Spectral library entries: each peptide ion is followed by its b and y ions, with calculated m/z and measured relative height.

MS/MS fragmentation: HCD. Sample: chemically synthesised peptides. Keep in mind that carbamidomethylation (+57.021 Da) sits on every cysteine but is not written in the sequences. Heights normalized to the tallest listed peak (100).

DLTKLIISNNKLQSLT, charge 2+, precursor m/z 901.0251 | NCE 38
    [120.066, 6] = y1
    [229.118, 60] = b2
    [233.150, 6] = y2
    [330.166, 35] = b3
    [458.261, 24] = b4
    [559.314, 5] = y10++
    [571.345, 100] = b5
    [672.398, 5] = y12++
    [684.429, 46] = b6
    [689.419, 7] = y6
    [797.513, 10] = b7
    [884.545, 4] = b8
    [998.588, 7] = b9
    [1004.537, 7] = y9
    [1112.631, 6] = b10
    [1117.621, 6] = y10
    [1230.705, 4] = y11

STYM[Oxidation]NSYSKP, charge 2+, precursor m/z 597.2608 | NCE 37
    [116.071, 100] = y1
    [189.087, 18] = b2
    [244.166, 17] = y2
    [331.198, 7] = y3
    [352.150, 5] = b3
    [499.186, 4] = b4
    [503.221, 3] = y8++
    [581.293, 5] = y5
    [695.336, 7] = y6
    [842.371, 13] = y7
    [1005.435, 5] = y8

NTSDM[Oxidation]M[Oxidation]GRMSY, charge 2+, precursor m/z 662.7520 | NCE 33
    [182.081, 83] = y1
    [216.098, 94] = b2
    [269.113, 67] = y2
    [400.154, 16] = y3
    [454.177, 30] = y7++
    [555.207, 11] = y9++
    [556.255, 14] = y4
    [613.276, 96] = y5
    [760.312, 58] = y6
    [907.347, 57] = y7
    [1022.374, 52] = y8
    [1109.406, 100] = y9

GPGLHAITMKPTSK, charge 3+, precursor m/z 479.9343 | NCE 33
    [147.113, 16] = y1
    [155.081, 23] = b2
    [212.103, 21] = b3
    [216.626, 7] = y4++
    [231.627, 2] = b5++
    [234.145, 24] = y2
    [267.145, 2] = b6++
    [280.674, 2] = y5++
    [323.687, 2] = b7++
    [325.187, 2] = b4
    [335.193, 14] = y3
    [346.194, 2] = y6++
    [396.718, 9] = y7++
    [432.245, 100] = y4
    [462.246, 14] = b5
    [488.778, 5] = y9++
    [533.283, 13] = b6
    [557.308, 56] = y10++
    [560.340, 20] = y5
    [613.850, 2] = y11++
    [642.361, 43] = y12++
    [646.367, 17] = b7
    [690.887, 2] = y13++
    [691.381, 24] = y6
    [747.415, 14] = b8
    [792.428, 40] = y7
    [878.455, 14] = b9
    [905.512, 20] = y8
    [976.550, 23] = y9
    [1006.550, 3] = b10